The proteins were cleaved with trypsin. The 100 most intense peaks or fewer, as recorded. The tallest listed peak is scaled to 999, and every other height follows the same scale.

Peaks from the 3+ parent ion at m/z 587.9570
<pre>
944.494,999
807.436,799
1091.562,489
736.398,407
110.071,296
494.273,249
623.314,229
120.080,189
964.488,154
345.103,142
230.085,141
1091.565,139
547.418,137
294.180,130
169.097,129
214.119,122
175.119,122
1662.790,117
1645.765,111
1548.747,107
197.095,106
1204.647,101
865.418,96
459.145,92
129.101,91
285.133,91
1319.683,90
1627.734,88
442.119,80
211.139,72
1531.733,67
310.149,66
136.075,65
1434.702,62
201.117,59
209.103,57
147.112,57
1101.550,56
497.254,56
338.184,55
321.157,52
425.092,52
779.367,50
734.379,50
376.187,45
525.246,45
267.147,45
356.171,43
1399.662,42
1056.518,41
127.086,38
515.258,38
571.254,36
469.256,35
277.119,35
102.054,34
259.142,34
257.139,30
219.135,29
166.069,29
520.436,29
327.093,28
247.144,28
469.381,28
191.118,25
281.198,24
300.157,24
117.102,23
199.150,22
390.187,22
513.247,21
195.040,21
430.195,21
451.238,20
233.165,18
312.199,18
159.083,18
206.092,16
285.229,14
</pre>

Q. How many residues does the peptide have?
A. Length: 15 residues.

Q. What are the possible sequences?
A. VNNDDIFHALEGVYR - 99%

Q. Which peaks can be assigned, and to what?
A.
944.49 y(8)
807.44 y(7)
1091.56 y(9)
736.40 y(6)
110.07 Imm-H
494.27 y(4)
623.31 y(5)
120.08 Imm-F
345.10 int(NDD)
214.12 b(2)
175.12 y(1)
1662.79 y(14)
1645.77 y(14)-NH3
1548.75 y(13)
197.10 b(2)-NH3
1204.65 y(10)
459.15 int(NNDD)
285.13 int(FH)
1319.68 y(11)
1531.73 y(13)-NH3
310.15 b(3)-H2O
136.08 Imm-Y
1434.70 y(12)
209.10 int(HA)
338.18 y(2)
321.16 y(2)-NH3
376.19 int(DIF)
356.17 int(FHA)
469.26 int(IFHA)
102.05 Imm-E
257.14 int(FH-CO)
300.16 int(LEG)
513.25 int(DIFH)